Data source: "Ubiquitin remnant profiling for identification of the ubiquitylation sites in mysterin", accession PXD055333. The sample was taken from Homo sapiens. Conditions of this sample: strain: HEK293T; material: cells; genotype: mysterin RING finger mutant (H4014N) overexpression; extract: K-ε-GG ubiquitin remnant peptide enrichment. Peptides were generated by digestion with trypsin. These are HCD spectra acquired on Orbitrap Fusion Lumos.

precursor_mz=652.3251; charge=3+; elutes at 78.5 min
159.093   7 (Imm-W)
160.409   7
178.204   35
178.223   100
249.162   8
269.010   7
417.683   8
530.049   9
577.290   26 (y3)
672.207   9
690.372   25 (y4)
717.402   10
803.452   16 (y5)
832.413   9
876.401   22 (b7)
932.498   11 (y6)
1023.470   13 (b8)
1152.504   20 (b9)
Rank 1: VRDFWDGFEIIC(+57.02)K(+114.04)R (highly likely)
Mods: carbamidomethylation on C12 and a diglycine remnant of ubiquitin on K13
Precursor mass error: +0.8 ppm
Explained intensity: 41%
Bonds covered: 5 of 13
From protein: Lysine-specific demethylase 3B (KDM3B, Q7LBC6)
Taxon: Homo sapiens
Observed mass: 1953.953 Da
Stretches of unproven order: V1-G7, C12-R14